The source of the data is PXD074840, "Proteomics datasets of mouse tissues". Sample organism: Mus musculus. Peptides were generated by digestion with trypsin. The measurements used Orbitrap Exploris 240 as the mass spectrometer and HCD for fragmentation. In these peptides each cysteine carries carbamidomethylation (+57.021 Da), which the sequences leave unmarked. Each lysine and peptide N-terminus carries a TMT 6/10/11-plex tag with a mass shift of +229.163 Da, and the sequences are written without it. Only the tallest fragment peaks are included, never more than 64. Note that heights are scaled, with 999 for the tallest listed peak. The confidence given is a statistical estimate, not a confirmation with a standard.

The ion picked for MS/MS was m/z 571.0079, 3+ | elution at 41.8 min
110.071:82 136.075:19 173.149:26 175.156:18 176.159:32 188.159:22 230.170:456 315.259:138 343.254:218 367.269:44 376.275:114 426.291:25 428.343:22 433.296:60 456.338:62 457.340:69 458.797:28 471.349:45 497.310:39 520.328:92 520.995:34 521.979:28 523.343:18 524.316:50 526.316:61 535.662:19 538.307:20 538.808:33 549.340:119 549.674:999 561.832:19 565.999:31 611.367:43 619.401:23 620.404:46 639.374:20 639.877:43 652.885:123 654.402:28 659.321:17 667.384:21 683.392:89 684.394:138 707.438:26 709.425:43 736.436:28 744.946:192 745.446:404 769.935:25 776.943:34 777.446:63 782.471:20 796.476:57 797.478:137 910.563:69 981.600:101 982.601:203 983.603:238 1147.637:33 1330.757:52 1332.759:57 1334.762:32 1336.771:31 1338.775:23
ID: LM(ox)VEMEKK, fairly confident, 90%
Modified residues: oxidation on M2
Formula: C67[13C]12H138N13[15N]3O20S2
Explained intensity: 39%
Fragment matches:
110.071 82 none
136.075 19 none
173.149 26 none
175.156 18 none
176.159 32 none
188.159 22 none
230.170 456 tag ion
315.259 138 a1+
343.254 218 b1+
367.269 44 y2++
376.275 114 y1+
426.291 25 b2-CH4SO+
428.343 22 none
433.296 60 none
456.338 62 none
457.340 69 none
458.797 28 none
471.349 45 none
497.310 39 y4++
520.328 92 none
520.995 34 none
521.979 28 none
523.343 18 none
524.316 50 none
526.316 61 none
535.662 19 none
538.307 20 none
538.808 33 none
549.340 119 none
549.674 999 prec-CH4SO+++
561.832 19 y5++
565.999 31 none
611.367 43 y6++
619.401 23 none
620.404 46 none
639.374 20 none
639.877 43 none
652.885 123 none
654.402 28 b4-CH4SO+
659.321 17 none
667.384 21 none
683.392 89 none
684.394 138 none
707.438 26 none
709.425 43 none
736.436 28 none
744.946 192 none
745.446 404 none
769.935 25 none
776.943 34 none
777.446 63 none
782.471 20 none
796.476 57 none
797.478 137 none
910.563 69 none
981.600 101 none
982.601 203 none
983.603 238 none
1147.637 33 none
1330.757 52 none
1332.759 57 none
1334.762 32 none
1336.771 31 none
1338.775 23 none